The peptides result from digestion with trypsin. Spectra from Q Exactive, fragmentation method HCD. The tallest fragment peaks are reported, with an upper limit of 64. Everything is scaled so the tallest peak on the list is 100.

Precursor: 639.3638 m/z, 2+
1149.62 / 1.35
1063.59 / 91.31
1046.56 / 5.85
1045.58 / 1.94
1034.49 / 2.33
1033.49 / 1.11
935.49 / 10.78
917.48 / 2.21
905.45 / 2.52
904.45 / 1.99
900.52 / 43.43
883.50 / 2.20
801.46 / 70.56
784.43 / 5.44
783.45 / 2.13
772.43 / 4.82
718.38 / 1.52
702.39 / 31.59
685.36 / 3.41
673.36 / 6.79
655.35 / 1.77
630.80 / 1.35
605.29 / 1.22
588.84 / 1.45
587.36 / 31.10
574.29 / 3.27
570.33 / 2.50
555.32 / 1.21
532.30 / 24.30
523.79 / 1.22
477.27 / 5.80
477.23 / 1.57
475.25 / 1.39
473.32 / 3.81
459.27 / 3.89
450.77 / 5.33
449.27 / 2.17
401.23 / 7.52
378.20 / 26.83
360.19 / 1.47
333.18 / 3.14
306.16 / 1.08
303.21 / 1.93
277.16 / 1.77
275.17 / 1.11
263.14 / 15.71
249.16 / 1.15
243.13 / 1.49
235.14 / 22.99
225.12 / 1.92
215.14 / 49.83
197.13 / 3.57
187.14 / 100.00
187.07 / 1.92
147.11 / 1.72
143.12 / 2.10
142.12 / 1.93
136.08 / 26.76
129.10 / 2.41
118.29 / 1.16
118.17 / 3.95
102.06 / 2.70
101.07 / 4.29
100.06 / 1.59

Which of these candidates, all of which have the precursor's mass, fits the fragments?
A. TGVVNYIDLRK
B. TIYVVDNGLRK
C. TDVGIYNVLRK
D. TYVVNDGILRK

B, that is, TIYVVDNGLRK. Matching b and y ions: 3 for A, 15 for B, 3 for C and 3 for D.

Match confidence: 0.99
Peaks accounted for: 129.10 y1-H2O; 136.08 imm. Y; 147.11 y1; 187.14 a2; 197.13 b2-H2O; 215.14 b2; 235.14 int. YV-CO; 249.16 int. IY-CO; 263.14 int. YV; 277.16 int. IY; 303.21 y2; 360.19 b3-H2O; 378.20 b3; 401.23 y7 2+; 449.27 a4; 450.77 y8 2+; 473.32 y4; 477.23 int. YVVD; 477.27 b4; 523.79 y9-NH3 2+; 532.30 y9 2+; 570.33 y5-NH3; 587.36 y5; 588.84 y10 2+; 685.36 y6-NH3; 702.39 y6; 783.45 y7-H2O; 784.43 y7-NH3; 801.46 y7; 883.50 y8-NH3; 900.52 y8; 1045.58 y9-H2O; 1046.56 y9-NH3; 1063.59 y9